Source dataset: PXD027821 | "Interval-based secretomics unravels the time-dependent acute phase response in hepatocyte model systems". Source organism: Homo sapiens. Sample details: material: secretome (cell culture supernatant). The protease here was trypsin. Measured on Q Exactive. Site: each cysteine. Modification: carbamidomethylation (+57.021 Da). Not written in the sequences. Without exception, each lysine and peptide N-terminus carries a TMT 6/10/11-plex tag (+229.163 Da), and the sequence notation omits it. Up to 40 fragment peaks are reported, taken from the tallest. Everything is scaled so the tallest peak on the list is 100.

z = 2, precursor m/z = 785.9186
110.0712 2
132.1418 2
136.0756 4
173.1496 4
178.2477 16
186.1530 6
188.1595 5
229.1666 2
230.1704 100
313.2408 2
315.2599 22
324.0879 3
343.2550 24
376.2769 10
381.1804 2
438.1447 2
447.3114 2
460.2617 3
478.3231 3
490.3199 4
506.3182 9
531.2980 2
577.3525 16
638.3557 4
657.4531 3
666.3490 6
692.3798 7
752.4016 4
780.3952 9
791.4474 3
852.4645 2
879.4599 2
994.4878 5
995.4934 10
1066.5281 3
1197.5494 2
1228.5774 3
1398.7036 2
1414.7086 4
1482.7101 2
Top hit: LYCNVDSNK (prob. 0.99)
PTMs: only the fixed ones
Chemical formula: C62[13C]8H113N15[15N]2O21S
Calculated monoisotopic mass: 1569.8227 Da
Share of listed intensity explained: 75%
Cleavages seen: 8 of 8
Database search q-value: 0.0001
Observed mass: 1569.823 Da
Assignments:
230.1704  cleaved tag
343.2550  b1+
315.2599  a1+
577.3525  y3+
376.2769  y1+
506.3182  b2+
780.3952  b4+
692.3798  y4+
666.3490  b3+
994.4878  b6+
136.0756  Imm-Y
490.3199  y2+
638.3557  a3+
752.4016  a4+
478.3231  a2+
791.4474  y5+
1228.5774  y8+
879.4599  b5+
438.1447  internal YCN